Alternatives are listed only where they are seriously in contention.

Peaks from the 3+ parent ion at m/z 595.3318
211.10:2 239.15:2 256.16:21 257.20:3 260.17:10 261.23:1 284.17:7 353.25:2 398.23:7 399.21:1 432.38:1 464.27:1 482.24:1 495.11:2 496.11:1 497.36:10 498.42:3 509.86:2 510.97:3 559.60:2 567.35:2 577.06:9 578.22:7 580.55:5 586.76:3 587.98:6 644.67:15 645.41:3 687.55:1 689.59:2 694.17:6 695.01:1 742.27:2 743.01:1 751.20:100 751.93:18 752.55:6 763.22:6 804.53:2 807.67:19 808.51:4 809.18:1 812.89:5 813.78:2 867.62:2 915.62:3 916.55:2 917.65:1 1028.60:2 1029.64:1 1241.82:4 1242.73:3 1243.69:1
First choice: (cam)-IINVIGEAIDEKGDLK, probable
Formula: C78H134N20O27; Precursor mass error: +0.5 ppm; Matched intensity: 66%; Bonds covered: 9 of 15; Observed mass: 1782.974 Da
Peak assignments:
| m/z | ion |
|---|---|
| 256.16 | a2+ |
| 260.17 | y2+ |
| 284.17 | b2+ |
| 398.23 | b3+ |
| 399.21 | b3+ 13C |
| 497.36 | b4+ |
| 498.42 | b4+ 13C |
| 559.60 | y10++ |
| 587.98 | y11++ |
| 644.67 | y12++ |
| 694.17 | y13++ |
| 751.20 | y14++ |
| 763.22 | b14++ |
| 804.53 | y7+ |
| 807.67 | y15++ |
| 867.62 | b8+ |

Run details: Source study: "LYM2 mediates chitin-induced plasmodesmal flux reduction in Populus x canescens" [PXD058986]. Organism: Populus tremula x Populus alba. Sample details: strain: INRA 717-1B4; material: leaf; extract: chitin bead affinity pull-down, SDS-PAGE gel slice in-gel tryptic digest. Peptides were generated by digestion with trypsin. Instrument: LTQ Orbitrap Velos. Fragment tolerance: 0.5 m/z.